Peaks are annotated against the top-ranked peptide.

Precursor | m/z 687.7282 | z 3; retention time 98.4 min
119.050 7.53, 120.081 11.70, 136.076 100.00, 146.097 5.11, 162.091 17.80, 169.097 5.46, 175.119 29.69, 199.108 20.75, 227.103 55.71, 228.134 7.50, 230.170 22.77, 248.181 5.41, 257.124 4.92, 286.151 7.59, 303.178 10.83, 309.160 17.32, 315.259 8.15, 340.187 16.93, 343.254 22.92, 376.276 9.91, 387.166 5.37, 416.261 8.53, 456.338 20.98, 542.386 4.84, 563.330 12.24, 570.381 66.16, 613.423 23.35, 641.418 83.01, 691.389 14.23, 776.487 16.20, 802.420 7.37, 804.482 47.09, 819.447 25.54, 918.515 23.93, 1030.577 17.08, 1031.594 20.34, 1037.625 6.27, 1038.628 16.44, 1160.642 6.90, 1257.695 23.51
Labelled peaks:
175.119: y1 +R
303.178: y2 +Q
416.261: y3 +L
563.330: y4 +F
691.389: y5 +Q
819.447: y6 +Q
918.515: y7 +V
1031.594: y8 +I
1160.642: y9 +E
1257.695: y10 +P
343.254: b1 +(+229.16)-L
456.338: b2 +I
570.381: b3 +N
641.418: b4 +A
804.482: b5 +Y
1030.577: b7 +PE
286.151: y2-NH3
802.420: y6-NH3
315.259: a1
542.386: a3
613.423: a4
776.487: a5
199.108: int. PE-CO
227.103: int. PE
228.134: int. IN
257.124: int. QQ
340.187: int. PEI
120.081: F immonium
136.076: Y immonium
230.170: intact tag
Interpretation: (+229.16)-LINAYPEIVQQFLQR
Match confidence: 0.99
Chemical formula: C93[13C]4H154N23[15N]O25; Intensity explained: 88%; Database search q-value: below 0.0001; Protein match: Band 7 protein (SEA0026, Q54705); Position in protein: 411-425; Measured neutral mass: 2060.163 Da; Order not shown by the fragments: none

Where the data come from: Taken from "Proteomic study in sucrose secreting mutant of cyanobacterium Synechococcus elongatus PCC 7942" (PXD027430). Taxonomy: Synechococcus elongatus PCC 7942 = FACHB-805. Sample details: strain: PCC 7942. Enzymatic digestion was performed using trypsin. Measurements were performed with Q Exactive HF as the instrument.